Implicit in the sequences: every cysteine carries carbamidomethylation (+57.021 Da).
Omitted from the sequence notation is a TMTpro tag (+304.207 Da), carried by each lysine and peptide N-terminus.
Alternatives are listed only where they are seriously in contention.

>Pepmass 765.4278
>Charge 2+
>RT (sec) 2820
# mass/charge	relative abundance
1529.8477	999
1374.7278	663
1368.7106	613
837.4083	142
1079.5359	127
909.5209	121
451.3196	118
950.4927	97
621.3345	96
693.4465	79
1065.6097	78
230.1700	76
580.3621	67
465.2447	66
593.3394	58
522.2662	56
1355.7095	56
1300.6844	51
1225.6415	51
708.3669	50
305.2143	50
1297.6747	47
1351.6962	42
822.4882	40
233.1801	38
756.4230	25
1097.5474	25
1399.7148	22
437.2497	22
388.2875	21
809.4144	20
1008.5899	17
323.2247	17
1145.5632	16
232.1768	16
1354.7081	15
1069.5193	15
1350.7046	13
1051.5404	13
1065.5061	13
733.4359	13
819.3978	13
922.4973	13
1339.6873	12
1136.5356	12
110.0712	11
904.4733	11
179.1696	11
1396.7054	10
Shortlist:
#1 CGVSELEK, 0.99
PTMs: only the fixed ones
Molecular formula: C53[13C]14H114N12[15N]4O21S
Theoretical neutral mass: 1528.8416 Da
Precursor error: -0.4 ppm
Share of listed intensity explained: 56%
Backbone bonds with an ion: 7 of 7
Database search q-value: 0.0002
Measured neutral mass: 1528.841 Da
Assignments: 1529.8477 parent; 837.4083 b5; 1079.5359 b7; 909.5209 y5; 451.3196 y1; 950.4927 b6; 621.3345 b3; 693.4465 y3; 1065.6097 y7; 580.3621 y2; 465.2447 b1; 593.3394 a3; 522.2662 b2; 708.3669 b4; 305.2143 whole tag; 822.4882 y4; 756.4230 parent-18^2+; 437.2497 a1; 809.4144 a5; 1008.5899 y6; 1051.5404 a7; 819.3978 b5-18; 922.4973 a6

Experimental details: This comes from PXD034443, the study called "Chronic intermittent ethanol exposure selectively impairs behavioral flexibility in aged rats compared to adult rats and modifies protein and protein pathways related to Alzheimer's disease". Sample organism: Rattus norvegicus. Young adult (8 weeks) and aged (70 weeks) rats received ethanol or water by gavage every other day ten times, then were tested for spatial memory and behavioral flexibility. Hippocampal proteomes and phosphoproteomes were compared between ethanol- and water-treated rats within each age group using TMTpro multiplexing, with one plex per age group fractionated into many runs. The sample: material: hippocampus; time: young adult (8 weeks old at start); tmt mix: ethanol gavage and water gavage rats; fraction: 21. The proteins underwent trypsin digestion. MS used: Q Exactive HF.